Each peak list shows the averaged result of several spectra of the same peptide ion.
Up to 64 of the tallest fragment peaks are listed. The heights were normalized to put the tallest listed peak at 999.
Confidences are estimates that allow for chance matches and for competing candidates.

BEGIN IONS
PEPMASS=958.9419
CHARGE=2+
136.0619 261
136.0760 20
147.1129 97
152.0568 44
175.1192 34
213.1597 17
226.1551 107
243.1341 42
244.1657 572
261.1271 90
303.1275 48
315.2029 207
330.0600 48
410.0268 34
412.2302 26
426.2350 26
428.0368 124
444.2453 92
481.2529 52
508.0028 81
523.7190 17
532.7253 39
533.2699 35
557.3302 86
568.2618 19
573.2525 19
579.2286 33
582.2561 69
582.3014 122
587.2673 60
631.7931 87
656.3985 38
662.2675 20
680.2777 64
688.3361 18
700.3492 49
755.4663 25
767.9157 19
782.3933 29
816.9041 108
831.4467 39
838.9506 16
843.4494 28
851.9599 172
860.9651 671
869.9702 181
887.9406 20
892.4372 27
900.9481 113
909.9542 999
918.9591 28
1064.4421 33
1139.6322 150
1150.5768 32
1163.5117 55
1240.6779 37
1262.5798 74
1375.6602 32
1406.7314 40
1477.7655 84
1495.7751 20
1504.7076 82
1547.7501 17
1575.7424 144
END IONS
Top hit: SVS[Phospho]RS[Phospho]TPGTEVVLEAPK - 0.50 / S[Phospho]VSRS[Phospho]TPGTEVVLEAPK - 0.40 / other - 0.10
The site of the modification is ambiguous.
Species: Escherichia coli
Assignments under the best match: y1+ at 147.1129 | int. VL at 213.1597 | y2-H2O+ at 226.1551 | int. LE at 243.1341 | y2+ at 244.1657 | y3+ at 315.2029 | b4-H3PO4+ at 412.2302 | y4-H2O+ at 426.2350 | y4+ at 444.2453 | b10-H3PO4++ at 532.7253 | y5+ at 557.3302 | b5-H3PO4+ at 579.2286 | b11-H3PO4++ at 582.2561 | b12-H3PO4++ at 631.7931 | y6+ at 656.3985 | b6-H3PO4+ at 680.2777 | b13-H3PO4++ at 688.3361 | y7+ at 755.4663 | y14++ at 782.3933 | y15-H3PO4++ at 816.9041 | precursor-H3PO4++ at 909.9542 | b10-H3PO4+ at 1064.4421 | y11+ at 1139.6322 | b11-H3PO4+ at 1163.5117 | y12+ at 1240.6779 | b12-H3PO4+ at 1262.5798 | b13-H3PO4+ at 1375.6602 | b14-H3PO4+ at 1504.7076 | b15-H3PO4+ at 1575.7424

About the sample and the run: The sample material stems from Escherichia coli. The method of fragmentation was HCD.